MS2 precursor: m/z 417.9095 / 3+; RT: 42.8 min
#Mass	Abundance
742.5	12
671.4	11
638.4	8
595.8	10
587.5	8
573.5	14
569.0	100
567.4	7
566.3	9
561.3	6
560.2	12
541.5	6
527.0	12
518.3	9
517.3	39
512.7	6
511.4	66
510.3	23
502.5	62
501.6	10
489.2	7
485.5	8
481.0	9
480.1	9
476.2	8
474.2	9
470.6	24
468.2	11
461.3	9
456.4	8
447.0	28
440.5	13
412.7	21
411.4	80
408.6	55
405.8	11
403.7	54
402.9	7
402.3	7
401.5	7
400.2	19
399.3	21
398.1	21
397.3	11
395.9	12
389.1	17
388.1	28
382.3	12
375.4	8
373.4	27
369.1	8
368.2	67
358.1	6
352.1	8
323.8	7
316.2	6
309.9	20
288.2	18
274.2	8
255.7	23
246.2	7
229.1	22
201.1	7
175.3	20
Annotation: 175.3: y1; 274.2: y2; 373.4: y3; 510.3: y4; 638.4: y6; 368.2: y7^2+; 527.0: y10^2+; 517.3: b4; 671.4: b6; 742.5: b7; 440.5: b8^2+; 518.3: b4 isotope
Possible sequences:
- [Carbamyl]-RFGIPGAHVVR, fair, 75%
Precursor neutral mass: 1250.707 Da

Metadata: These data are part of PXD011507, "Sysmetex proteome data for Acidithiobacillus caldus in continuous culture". Sample origin: Acidithiobacillus caldus. Experimental condition: strain: DSM 8584; genome: GCF_000175575.2; setting: axenic continuous culture, 38 °C; medium: Mackintosh basal salt medium with 5 mM potassium tetrathionate, pH 2.0. Proteolytic enzyme: trypsin. Measured on LTQ Orbitrap Elite (CID). The fragment scans are low resolution (about ±0.5 m/z).